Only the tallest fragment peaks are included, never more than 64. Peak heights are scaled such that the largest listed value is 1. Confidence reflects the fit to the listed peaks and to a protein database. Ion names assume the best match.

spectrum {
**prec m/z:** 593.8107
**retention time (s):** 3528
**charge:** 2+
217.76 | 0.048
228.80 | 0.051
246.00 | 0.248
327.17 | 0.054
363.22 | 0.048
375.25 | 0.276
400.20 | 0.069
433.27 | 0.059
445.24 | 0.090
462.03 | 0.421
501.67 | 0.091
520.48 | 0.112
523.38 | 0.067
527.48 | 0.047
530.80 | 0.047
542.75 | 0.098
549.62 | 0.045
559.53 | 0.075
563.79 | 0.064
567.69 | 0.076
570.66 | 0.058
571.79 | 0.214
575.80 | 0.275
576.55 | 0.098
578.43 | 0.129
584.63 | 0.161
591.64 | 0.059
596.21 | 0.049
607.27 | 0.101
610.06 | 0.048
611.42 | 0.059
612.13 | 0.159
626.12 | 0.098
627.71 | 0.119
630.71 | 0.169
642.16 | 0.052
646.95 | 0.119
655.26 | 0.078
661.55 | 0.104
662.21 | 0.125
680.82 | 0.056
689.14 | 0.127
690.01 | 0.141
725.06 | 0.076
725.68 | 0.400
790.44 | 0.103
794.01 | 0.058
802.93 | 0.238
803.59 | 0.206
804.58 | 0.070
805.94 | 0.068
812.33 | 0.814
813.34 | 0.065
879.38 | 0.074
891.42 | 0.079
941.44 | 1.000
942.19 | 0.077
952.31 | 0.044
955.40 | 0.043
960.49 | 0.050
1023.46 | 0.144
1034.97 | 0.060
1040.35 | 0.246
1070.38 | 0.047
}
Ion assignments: 941.44: y9, 812.33: y8, 462.03: b4, 725.68: y7, 375.25: b3, 246.00: b2, 1040.35: b10, 584.63: prec-H2O(2+), 1023.46: b10-NH3, 445.24: b4-NH3, 813.34: y8 isotope, 611.42: y6-NH3, 642.16: b6-H2O, 363.22: y7(2+)
Sequences that fit:
1. NMESPTGPLIK (prob. 99%)
Modifications: none; Elemental formula: C51H87N13O17S; Calculated monoisotopic mass: 1185.6064 Da; Matched intensity: 47%; Bonds covered: 4 of 10; Taxon: Desulfovibrio falkowii; Observed mass: 1185.607 Da; Stretches of unproven order: N1-M2, P5-I10

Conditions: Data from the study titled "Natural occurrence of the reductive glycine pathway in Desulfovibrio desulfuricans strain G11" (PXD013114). Organism: Desulfovibrio falkowii. Recorded for this sample: strain: G11 (DSM 7057); material: cells; medium: heterotrophic (acetate/H2/CO2/sulphate); time: late exponential phase. Peptides were produced with trypsin as the protease. Instrument used: LTQ Orbitrap. Fragmentation used: CID. Fragment m/z values are accurate only to about 0.5.